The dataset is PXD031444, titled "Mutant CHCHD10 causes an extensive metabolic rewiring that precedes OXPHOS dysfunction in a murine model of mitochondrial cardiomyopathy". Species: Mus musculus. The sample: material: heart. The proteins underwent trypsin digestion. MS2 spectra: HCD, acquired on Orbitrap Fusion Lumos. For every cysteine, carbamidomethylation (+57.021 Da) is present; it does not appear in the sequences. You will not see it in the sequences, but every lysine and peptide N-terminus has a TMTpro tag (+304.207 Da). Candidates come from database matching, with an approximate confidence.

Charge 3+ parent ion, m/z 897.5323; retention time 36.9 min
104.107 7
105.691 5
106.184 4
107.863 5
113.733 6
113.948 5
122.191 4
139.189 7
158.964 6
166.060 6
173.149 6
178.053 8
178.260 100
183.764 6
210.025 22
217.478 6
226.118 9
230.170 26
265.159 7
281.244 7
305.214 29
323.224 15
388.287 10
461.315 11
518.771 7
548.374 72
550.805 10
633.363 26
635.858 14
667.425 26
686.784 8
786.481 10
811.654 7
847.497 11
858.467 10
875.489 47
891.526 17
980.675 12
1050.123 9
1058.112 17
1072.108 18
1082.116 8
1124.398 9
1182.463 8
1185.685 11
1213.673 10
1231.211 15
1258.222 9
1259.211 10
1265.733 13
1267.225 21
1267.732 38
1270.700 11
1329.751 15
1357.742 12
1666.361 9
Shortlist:
- RGDLEPQLGSPQQKPK	99%
Modified residues: only the fixed ones; Formula: C100[13C]21H203N27[15N]6O34; Error: +2.0 ppm; Bond coverage: 8 of 15; Protein: von Willebrand factor A domain-containing protein 8 (Vwa8, Q8CC88); Protein positions: 1698-1713; Organism: Mus musculus; Order not shown by the fragments: G2-D3, L4-E5, P6-Q7, L8-G9, P11-Q13, P15-K16
Ion assignments: 305.21 intact tag, 461.32 b1, 548.37 y2, 550.81 b7²⁺, 633.36 b3, 635.86 b9²⁺, 667.43 y6²⁺, 786.48 int(PQQK), 847.50 a5, 858.47 b5-NH3, 875.49 b5, 891.53 parent-H2O³⁺, 980.68 y3, 1072.11 b14²⁺, 1270.70 b9, 1329.75 a10, 1357.74 b10